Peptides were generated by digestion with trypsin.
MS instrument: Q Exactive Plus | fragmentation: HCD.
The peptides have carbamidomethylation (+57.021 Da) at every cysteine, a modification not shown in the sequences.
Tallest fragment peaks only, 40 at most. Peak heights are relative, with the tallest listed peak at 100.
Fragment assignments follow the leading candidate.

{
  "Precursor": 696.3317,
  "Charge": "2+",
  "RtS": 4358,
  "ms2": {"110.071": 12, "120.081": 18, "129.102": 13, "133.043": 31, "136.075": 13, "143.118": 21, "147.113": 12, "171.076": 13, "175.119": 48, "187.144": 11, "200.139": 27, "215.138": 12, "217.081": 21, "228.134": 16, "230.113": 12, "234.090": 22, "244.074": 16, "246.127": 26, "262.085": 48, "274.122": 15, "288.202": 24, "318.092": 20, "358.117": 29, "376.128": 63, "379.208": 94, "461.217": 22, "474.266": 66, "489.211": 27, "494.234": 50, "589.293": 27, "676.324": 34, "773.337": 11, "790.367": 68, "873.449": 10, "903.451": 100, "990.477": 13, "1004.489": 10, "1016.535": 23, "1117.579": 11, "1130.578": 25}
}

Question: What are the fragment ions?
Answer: 175.119 y1 +R, 288.202 y2 +L, 474.266 y4 +GE, 589.293 y5 +N[Deamidated], 676.324 y6 +S, 790.367 y7 +N, 903.451 y8 +L, 1016.535 y9 +I, 1130.578 y10 +N, 262.085 b2 +CT, 376.128 b3 +N, 489.211 b4 +I, 773.337 y7-NH3, 244.074 b2-H2O, 358.117 b3-H2O, 133.043 a1, 234.090 a2, 461.217 a4, 200.139 internal NI-CO, 228.134 internal NI

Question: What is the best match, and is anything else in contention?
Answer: {"CTNILNSN[Deamidated]GELR": "confident"}

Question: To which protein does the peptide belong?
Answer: Calcium-transporting ATPase (Atp2b3, Q0VF55), residues 609 to 620.

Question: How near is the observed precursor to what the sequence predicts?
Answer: Error -1.6 ppm vs. calculated m/z 696.3328.